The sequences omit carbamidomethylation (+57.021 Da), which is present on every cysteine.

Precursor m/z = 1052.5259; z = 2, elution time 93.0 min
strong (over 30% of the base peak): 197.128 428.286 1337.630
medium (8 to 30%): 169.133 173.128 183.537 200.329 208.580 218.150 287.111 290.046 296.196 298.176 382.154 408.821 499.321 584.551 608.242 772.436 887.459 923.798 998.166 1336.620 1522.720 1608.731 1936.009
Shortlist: {"SLPVVSNASCTTN(+0.98)CLAPLAK": "90%"}
Formula: C88H150N24O31S2
Explained intensity: 74%
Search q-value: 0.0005
From protein: Glyceraldehyde-3-phosphate dehydrogenase (GAPDH, A0A671WJL7)
Protein positions: 187-206
Species: Sparus aurata
Measured neutral mass: 2103.037 Da
Stretches of unproven order: S1-P3, S6-A8, S9-T12, C14-L15, P17-L18, A19-K20
Fragment assignments:
218.150,y2 +AK
428.286,y4 +PL
499.321,y5 +A
772.436,y7 +CL
887.459,y8 +N(+0.98)
1336.620,y12
1608.731,y15 +SNA
298.176,b3 +SLP
173.128,a2
169.133,int(PV-CO)
197.128,int(PV)
296.196,int(PVV)
1337.630,y12 isotope

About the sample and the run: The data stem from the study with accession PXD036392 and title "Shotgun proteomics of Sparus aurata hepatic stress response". The sample was prepared from Sparus aurata. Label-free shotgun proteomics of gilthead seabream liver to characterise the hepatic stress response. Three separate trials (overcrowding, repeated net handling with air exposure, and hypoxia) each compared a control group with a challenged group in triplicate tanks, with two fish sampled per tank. Liver proteins extracted in urea/thiourea/CHAPS, cleaned up, SP3 digestion with Trypsin/LysC; 500 ng peptides on nanoLC (50 cm C18 EASY-Spray) coupled to Q Exactive, positive-mode DDA top-10 HCD, label-free. Proteins were subjected to digestion with trypsin. Run on Q Exactive.